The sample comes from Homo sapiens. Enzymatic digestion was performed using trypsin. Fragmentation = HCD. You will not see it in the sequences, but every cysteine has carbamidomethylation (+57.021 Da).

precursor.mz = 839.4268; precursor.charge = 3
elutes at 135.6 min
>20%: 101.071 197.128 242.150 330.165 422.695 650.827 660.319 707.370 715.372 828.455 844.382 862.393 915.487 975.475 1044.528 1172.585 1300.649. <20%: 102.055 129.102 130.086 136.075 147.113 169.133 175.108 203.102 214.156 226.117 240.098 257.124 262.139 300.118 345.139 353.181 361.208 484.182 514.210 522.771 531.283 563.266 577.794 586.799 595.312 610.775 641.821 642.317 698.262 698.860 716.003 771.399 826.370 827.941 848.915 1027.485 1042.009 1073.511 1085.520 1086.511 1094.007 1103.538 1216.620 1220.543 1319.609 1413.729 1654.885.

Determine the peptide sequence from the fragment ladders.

A neutral mass of 2515.259 Da follows from the precursor at m/z 839.4268 with charge 3+.

The y ions, taken from the C-terminus, build up from water plus a proton (19.018):
y1 147.113: +128.095 = K
y2 262.139: +115.026 = D
y3 361.208: +99.069 = V
y5 563.266: +202.058 = perhaps A + M, or D + S (order unknown)
y6 660.319: +97.053 = P
y(n) 862.393: +202.074 = perhaps A + M, or D + S (order unknown)
y(n) 975.475: +113.082 = L/I
y(n) 1103.538: +128.063 = Q
y(n) 1216.620: +113.082 = L/I
From: last y ion; to: whole peptide (MH+); difference: 1299.65 = a stretch of undetermined residues

From a start of one proton (1.007), the b ions read from the N-terminal end:
b2 203.102: +202.095 = perhaps A + M, or T + T (order unknown)
b(n) 715.372: +512.270 = a stretch of undetermined residues
b(n) 828.455: +113.083 = L/I
b(n) 915.487: +87.032 = S
b(n) 1044.528: +129.041 = E
b(n) 1172.585: +128.057 = Q
b(n) 1300.649: +128.064 = Q
b(n) 1413.729: +113.080 = L/I
b(n) 1654.885: +241.156 = perhaps L/I + Q (order unknown)

These singly charged ions give only part of the sequence: [202.095 Da][512.270 Da]LSEQQLQL[202.074 Da]P[202.058 Da]VDK. L = Leu or Ile.

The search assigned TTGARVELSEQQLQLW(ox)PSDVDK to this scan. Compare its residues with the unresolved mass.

202.095 = TT (calculated 202.095)
512.270 = GARVE (calculated 512.271)
202.074 = W(ox) (calculated 202.074)
202.058 = SD (calculated 202.059)
Whole peptide: calculated 2515.255 Da, measured 2515.259.

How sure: probable
Assignments: y7-H2O 844.38 | y6 660.32 | b12^2+ 650.83 | b8 828.46 | b10 1044.53 | y7 862.39 | b11 1172.59 | y8 975.48 | internal-QL 242.15 | Imm-Q 101.07 | y7-H2O^2+ 422.70 | internal-ELS 330.17 | b9 915.49 | b13^2+ 707.37 | b7 715.37 | b12 1300.65 | b11^2+ 586.80 | y9-NH3 1086.51 | y9 1103.54 | y10 1216.62 | b2 203.10 | internal-QQ 257.12 | b13 1413.73 | y1-H2O 129.10 | y2 262.14 | y1 147.11 | b15^2+ 827.94 | internal-PSDVD 514.21 | Imm-E 102.06 | y3 361.21 | internal-PSD 300.12 | y5 563.27 | a2 175.11 | b12-H2O^2+ 641.82 | b13-NH3^2+ 698.86 | y1-NH3 130.09 | internal-QL-CO 214.16 | b15 1654.89 | y9-H2O 1085.52 | b11-H2O^2+ 577.79 | b14^2+ 771.40 | b10^2+ 522.77 | internal-SEQ 345.14